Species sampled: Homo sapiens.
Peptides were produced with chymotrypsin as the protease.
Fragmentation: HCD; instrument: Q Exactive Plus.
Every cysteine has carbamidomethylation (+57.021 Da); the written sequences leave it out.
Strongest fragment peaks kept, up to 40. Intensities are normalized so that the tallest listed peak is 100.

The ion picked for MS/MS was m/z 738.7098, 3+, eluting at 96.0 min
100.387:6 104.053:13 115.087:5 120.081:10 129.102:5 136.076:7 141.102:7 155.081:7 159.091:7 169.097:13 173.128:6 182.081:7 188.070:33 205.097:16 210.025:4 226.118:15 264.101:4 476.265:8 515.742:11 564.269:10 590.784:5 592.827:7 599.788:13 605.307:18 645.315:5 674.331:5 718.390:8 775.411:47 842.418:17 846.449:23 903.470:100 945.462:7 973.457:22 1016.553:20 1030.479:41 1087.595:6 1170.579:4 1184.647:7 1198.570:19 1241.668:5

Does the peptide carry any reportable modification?
No, none to report.

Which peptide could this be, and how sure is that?
1) SLERMGPAMGPALGAGIERMGL 99%

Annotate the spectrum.
903.470 y9, 775.411 y7, 1030.479 b10, 846.449 y8, 973.457 b9, 1016.553 y10, 1198.570 b12, 605.307 y5, 842.418 b8, 226.118 internal GPA, 104.053 imm. M, 599.788 b12²⁺, 169.097 internal PA, 515.742 b10²⁺, 564.269 b11²⁺, 476.265 y4, 718.390 y6, 155.081 internal GP, 592.827 y12²⁺, 141.102 internal PA-CO, 945.462 a9, 1184.647 y12, 173.128 a2, 1087.595 y11, 590.784 b12-H2O²⁺, 674.331 b6, 1241.668 y13, 1170.579 a12

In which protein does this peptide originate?
Heterogeneous nuclear ribonucleoprotein M (HNRNPM, P52272), residues 588 to 609.